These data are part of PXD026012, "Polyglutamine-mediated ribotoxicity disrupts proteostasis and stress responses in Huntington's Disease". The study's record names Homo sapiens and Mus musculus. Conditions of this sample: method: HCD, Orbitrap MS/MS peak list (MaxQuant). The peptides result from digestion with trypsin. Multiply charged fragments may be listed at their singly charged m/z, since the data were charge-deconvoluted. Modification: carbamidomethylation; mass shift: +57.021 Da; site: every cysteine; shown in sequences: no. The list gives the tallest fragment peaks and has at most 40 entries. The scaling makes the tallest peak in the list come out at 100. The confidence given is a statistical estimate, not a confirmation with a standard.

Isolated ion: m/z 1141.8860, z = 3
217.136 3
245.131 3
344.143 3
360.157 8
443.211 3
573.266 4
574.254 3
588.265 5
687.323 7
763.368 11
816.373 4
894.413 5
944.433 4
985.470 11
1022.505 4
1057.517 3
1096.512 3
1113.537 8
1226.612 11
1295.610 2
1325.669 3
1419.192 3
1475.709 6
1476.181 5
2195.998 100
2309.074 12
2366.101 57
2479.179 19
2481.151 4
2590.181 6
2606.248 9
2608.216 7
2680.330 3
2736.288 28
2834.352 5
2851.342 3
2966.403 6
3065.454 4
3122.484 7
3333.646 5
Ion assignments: 217.136: a2, 245.131: b2, 344.143: int DLD, 360.157: b3, 443.211: int DLDV, 588.265: b5, 763.368: y7, 816.373: b7, 894.413: y8, 944.433: b8, 1057.517: b9, 1295.610: y22-NH3^2+, 2195.998: y18, 2309.074: y19, 2366.101: y20, 2479.179: y21, 2736.288: y23
Putative IDs: {"LMDLDVEQLGIPEQEYSCVIK(cr)MPSGEFAR selected as M+1": "low"}
Neutral mass: 3422.636 Da (M+1 peak)